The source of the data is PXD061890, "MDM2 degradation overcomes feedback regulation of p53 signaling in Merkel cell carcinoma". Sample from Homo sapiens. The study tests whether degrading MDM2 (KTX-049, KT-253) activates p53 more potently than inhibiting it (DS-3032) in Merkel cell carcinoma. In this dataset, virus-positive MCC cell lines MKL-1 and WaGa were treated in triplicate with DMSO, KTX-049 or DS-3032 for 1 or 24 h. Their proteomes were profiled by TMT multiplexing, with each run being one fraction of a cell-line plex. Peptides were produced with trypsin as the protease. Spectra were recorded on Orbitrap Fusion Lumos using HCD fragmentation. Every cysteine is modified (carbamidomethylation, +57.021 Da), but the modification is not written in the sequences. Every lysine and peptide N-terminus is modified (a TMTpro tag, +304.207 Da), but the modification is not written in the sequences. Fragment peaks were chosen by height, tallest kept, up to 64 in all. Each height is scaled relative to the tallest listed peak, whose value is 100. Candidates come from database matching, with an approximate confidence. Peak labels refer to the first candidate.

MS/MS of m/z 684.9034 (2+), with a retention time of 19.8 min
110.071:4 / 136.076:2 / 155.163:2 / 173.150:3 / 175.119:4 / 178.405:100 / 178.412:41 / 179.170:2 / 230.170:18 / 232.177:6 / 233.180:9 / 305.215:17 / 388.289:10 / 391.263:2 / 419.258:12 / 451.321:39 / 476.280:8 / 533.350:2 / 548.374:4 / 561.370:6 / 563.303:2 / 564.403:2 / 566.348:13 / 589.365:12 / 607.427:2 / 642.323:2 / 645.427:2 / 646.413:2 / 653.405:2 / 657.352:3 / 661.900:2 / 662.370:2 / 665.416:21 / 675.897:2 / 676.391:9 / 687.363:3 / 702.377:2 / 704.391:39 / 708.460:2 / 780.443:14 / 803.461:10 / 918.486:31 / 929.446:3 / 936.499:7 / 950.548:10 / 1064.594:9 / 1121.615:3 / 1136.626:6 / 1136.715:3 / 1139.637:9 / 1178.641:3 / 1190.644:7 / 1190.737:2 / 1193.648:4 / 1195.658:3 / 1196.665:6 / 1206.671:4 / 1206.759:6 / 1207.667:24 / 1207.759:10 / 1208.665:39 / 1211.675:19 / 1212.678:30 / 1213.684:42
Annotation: 451.321: y1 +K; 566.348: y2 +D; 665.416: y3 +V; 780.443: y4 +D; 950.548: y6 +GI; 419.258: b1 +N; 476.280: b2 +G; 589.365: b3 +I; 704.391: b4 +D; 803.461: b5 +V; 918.486: b6 +D; 687.363: b4-NH3; 391.263: a1; 561.370: a3; 675.897: p-H2O 2+; 676.391: p-NH3 2+; 305.215: cleaved tag
Putative IDs:
1. NGIDVDK 0.99
PTMs: only the fixed ones
Bonds covered: 6 of 6
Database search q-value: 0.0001
Protein match: Deoxynucleoside triphosphate triphosphohydrolase SAMHD1 (SAMHD1, Q9Y3Z3)
Position in protein: 306-312
Protein's organism: Homo sapiens